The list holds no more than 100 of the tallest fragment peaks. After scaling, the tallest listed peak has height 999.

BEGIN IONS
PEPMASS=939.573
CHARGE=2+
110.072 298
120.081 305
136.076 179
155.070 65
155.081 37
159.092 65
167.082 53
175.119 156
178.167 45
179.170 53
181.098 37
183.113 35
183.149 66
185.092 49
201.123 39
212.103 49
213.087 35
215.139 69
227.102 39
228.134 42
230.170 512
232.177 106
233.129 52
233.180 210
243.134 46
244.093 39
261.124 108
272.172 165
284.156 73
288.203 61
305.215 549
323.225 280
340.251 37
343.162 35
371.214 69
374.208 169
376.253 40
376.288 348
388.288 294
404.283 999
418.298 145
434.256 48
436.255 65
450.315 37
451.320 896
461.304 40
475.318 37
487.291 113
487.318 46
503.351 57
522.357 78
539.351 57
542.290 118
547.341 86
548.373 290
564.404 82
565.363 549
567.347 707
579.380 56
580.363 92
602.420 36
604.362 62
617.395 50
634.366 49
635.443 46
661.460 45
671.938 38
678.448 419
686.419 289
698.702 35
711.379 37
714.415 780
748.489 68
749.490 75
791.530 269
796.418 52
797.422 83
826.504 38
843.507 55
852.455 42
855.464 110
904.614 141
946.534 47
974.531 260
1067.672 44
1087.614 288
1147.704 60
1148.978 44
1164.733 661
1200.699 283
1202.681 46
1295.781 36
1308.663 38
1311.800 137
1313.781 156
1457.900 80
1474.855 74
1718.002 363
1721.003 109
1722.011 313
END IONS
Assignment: (tmtpro)-VYFPYLLINK(tmtpro)
How sure: firm
Competing matches: n/a
Mods: a TMTpro tag on the N-terminus and a TMTpro tag on K10
Calculated mass: 1877.1312 Da
Cleavages seen: 9 of 9
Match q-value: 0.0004
Organism: Python bivittatus
Ions assigned: 120.081 [F immonium], 136.076 [Y immonium], 228.134 [internal IN], 233.129 [internal PY-CO], 261.124 [internal PY], 305.215 [cleaved tag], 374.208 [internal PYL], 376.288 [a1+], 404.283 [b1+], 451.320 [y1+], 487.291 [internal PYLL], 539.351 [a2+], 565.363 [y2+], 567.347 [b2+], 678.448 [y3+], 686.419 [a3+], 714.415 [b3+], 791.530 [y4+], 904.614 [y5+], 946.534 [a5+], 974.531 [b5+], 1067.672 [y6+], 1087.614 [b6+], 1147.704 [y7-NH3+], 1164.733 [y7+], 1200.699 [b7+], 1295.781 [b8-H2O+], 1311.800 [y8+], 1313.781 [b8+], 1474.855 [y9+]

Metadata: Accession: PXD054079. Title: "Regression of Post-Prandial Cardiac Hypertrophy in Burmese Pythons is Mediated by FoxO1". In terms of species, the sample is from Python bivittatus. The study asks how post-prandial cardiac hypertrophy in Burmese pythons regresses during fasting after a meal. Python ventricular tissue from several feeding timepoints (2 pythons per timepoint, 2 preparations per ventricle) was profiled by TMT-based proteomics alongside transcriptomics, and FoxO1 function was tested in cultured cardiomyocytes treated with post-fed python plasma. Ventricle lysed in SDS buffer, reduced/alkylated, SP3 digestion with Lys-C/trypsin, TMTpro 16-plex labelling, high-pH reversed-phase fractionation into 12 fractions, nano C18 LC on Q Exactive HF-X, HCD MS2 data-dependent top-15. Sample conditions: material: heart ventricle tissue; mixed: pooled feeding timepoints (TMT multiplex). Protease for the digest: trypsin. Mass spectrometer used: Q Exactive HF-X. Fragment m/z values are singly charged equivalents where a charge could be assigned, and as recorded otherwise.